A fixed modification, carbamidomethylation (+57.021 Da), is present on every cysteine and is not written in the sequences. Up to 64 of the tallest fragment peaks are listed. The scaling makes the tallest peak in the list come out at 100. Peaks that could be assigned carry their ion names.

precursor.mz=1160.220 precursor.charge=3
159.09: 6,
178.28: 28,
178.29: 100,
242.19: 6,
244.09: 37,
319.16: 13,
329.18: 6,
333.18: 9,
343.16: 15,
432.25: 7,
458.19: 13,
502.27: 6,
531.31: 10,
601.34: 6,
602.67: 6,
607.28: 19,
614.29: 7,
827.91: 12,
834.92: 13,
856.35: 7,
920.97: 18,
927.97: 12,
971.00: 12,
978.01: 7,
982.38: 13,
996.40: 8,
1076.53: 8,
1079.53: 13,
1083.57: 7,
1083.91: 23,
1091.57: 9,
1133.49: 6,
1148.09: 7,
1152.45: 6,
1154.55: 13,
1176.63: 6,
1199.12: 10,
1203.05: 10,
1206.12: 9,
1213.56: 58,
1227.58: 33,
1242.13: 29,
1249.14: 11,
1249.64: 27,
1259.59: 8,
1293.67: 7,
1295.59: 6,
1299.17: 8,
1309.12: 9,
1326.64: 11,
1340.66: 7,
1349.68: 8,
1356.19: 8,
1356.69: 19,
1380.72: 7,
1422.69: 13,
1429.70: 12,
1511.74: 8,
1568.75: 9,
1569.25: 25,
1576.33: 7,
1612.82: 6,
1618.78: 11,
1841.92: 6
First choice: not identified
Observed mass: 3477.638 Da

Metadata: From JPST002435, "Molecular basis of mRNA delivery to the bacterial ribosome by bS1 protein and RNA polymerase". The analysed material came from Escherichia coli. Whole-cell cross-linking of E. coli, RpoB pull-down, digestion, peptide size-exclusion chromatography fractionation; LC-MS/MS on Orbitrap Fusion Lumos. Experimental condition: fraction: peptide SEC fraction 6. The digestion used trypsin. Instrument = Orbitrap Fusion Lumos; fragmentation = HCD.